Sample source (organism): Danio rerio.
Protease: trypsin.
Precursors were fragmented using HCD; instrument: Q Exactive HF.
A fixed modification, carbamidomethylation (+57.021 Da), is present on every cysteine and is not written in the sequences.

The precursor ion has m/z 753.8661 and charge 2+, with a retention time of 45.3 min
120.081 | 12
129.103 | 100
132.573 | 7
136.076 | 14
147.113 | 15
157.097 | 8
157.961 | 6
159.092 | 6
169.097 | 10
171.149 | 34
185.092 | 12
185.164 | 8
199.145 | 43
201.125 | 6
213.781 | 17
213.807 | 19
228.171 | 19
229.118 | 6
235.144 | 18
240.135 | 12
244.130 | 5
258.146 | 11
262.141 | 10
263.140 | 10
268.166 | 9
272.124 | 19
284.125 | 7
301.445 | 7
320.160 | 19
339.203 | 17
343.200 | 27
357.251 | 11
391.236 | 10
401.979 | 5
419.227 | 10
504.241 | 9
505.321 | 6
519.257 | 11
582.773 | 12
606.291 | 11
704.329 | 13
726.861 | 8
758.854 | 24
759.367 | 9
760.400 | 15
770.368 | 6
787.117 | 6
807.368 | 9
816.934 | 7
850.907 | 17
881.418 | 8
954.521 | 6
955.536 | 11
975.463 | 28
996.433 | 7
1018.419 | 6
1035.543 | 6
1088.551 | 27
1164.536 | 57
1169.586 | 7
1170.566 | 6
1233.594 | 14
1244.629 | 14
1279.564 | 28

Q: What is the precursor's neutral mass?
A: 1505.718 Da, from (m/z − 1.00728) × 2.

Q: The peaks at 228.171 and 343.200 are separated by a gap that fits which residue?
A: Difference 115.029, in line with aspartate (D) (residue mass 115.027).

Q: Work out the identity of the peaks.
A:
129.103 → y1-H2O
1164.536 → y10
1279.564 → y11
343.200 → b3
228.171 → b2
147.113 → y1
704.329 → y12++
120.081 → immonium F
582.773 → y10++
519.257 → y4
606.291 → y5
262.141 → y2
881.418 → y7
284.125 → internal-DPA
159.092 → immonium W
244.130 → y2-H2O

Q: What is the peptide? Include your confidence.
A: {"VKDPADQFSWADK": "99%"}

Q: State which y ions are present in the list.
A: y1, y2, y4, y5, y7, y10, y11 and y12.